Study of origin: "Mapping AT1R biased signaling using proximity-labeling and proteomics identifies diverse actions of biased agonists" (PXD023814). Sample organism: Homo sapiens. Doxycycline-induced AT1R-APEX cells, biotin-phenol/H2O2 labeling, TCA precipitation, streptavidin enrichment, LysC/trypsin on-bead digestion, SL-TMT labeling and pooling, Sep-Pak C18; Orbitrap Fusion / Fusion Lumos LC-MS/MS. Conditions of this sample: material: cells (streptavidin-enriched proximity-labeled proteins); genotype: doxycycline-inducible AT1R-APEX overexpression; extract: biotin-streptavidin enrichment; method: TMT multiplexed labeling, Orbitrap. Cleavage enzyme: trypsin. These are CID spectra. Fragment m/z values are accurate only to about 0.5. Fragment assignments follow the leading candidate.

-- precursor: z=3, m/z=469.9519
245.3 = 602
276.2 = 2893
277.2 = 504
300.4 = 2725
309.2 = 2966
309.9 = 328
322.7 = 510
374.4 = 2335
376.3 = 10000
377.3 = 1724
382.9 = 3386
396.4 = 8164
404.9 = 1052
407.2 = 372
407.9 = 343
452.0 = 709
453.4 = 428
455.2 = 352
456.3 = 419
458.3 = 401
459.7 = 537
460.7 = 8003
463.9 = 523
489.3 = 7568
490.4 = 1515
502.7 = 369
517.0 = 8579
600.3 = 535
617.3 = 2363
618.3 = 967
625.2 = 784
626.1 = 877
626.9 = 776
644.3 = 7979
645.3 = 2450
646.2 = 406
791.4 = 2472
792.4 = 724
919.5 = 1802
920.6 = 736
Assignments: 376.3 y1 +K[TMT6plex], 489.3 y2 +L, 245.3 y2++, 617.3 y3 +Q, 309.2 y3++, 382.9 y4++ +F, 644.3 b3 +[TMT6plex]-DWI, 791.4 b4 +F, 396.4 b4++, 919.5 b5 +Q, 460.7 b5++, 517.0 b6++ +L, 600.3 y3-NH3, 374.4 y4-NH3++, 377.3 y1 M+1, 490.4 y2 M+1, 618.3 y3 M+1, 645.3 b3 M+1, 792.4 b4 M+1, 920.6 b5 M+1
ID: [TMT6plex]-DWIFQLK[TMT6plex], probability 98%
Modified residues: a TMT 6/10/11-plex tag on the N-terminus and a TMT 6/10/11-plex tag on K7
Theoretical neutral mass: 1406.8328 Da
Precursor mass error: +0.8 ppm
From protein: Netrin receptor UNC5B (UNC5B, Q8IZJ1)
Location: 632-638
Observed mass: 1406.834 Da